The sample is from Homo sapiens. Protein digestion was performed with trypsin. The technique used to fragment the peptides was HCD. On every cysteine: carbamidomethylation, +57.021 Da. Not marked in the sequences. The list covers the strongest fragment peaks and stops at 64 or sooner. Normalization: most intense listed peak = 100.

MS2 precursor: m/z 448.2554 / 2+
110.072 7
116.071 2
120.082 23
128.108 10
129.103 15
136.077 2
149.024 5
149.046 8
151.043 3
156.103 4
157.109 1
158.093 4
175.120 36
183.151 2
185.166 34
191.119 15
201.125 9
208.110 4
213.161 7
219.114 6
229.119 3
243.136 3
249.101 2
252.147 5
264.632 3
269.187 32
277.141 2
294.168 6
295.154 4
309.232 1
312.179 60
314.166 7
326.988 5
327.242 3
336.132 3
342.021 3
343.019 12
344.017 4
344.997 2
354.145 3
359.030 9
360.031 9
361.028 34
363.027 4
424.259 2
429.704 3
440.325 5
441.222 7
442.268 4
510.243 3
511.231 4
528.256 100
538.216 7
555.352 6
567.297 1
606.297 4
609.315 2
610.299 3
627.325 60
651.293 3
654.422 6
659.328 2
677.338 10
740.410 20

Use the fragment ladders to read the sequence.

From precursor m/z 448.2554 and charge 2+, the neutral mass comes to 894.496 Da.

The y series is read from the C-terminus and starts from water plus a proton (19.018):
y1 175.120: +156.102 = R
y2 312.179: +137.059 = H
y3 441.222: +129.043 = E
y4 528.256: +87.034 = S
y5 627.325: +99.069 = V
y6 740.410: +113.085 = L/I
Beyond the last y ion, up to the whole peptide (MH+): 155.09 = L/I with the terminal +42.01

b ions read from the N-terminal end; the starting point is a proton (1.007):
b1 156.103: +155.096 = L/I with the terminal +42.01
b2 269.187: +113.084 = L/I

Matched peptide: (ac)-LLVSEHR. Calculated mass: 894.492 Da. The mass differences alone cannot distinguish L from I.

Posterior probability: 99%
Fragment matches: [(110.072, "imm. H"), (128.108, "a1"), (156.103, "b1"), (157.109, "y1-H2O"), (158.093, "y1-NH3"), (175.120, "y1"), (185.166, "internal LV-CO"), (213.161, "internal LV"), (264.632, "y4²⁺"), (269.187, "b2"), (294.168, "y2-H2O"), (295.154, "y2-NH3"), (312.179, "y2"), (314.166, "y5²⁺"), (336.132, "internal SEH-H2O"), (354.145, "internal SEH"), (441.222, "y3"), (510.243, "y4-H2O"), (511.231, "y4-NH3"), (528.256, "y4"), (609.315, "y5-H2O"), (610.299, "y5-NH3"), (627.325, "y5"), (740.410, "y6")]